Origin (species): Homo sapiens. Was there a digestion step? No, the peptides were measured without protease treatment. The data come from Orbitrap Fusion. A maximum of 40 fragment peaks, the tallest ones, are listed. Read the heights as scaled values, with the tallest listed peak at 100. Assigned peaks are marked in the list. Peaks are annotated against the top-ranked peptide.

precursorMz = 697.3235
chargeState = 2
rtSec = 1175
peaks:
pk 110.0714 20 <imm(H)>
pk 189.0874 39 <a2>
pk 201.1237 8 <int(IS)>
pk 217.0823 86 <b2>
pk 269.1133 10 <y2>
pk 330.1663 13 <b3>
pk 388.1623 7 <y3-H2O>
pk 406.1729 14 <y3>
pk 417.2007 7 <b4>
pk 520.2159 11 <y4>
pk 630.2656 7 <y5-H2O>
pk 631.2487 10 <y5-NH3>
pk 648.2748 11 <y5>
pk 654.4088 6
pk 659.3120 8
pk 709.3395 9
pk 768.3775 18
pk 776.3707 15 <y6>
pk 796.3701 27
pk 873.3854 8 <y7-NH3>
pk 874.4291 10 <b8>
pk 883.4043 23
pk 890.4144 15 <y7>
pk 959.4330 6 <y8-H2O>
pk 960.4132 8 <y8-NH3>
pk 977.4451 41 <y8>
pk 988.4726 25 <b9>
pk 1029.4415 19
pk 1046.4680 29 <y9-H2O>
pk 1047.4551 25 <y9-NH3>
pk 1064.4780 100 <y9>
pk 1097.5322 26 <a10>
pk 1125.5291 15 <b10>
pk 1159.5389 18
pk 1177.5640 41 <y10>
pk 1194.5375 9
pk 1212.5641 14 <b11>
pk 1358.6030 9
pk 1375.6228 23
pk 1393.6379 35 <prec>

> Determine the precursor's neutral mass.
(m/z − 1.00728) × 2 = 1392.632 Da.

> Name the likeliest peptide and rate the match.
SEISSNKQNHSY
Match probability: 0.99

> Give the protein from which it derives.
CAP-Gly domain-containing linker protein 4 (CLIP4, Q8N3C7), residues 562 to 573.

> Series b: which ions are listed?
b2, b3, b4, b8, b9, b10 and b11.

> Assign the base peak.
Peak at m/z 1064.4780, assigned y9: the last 9 residues (SSNKQNHSY), charge 1+.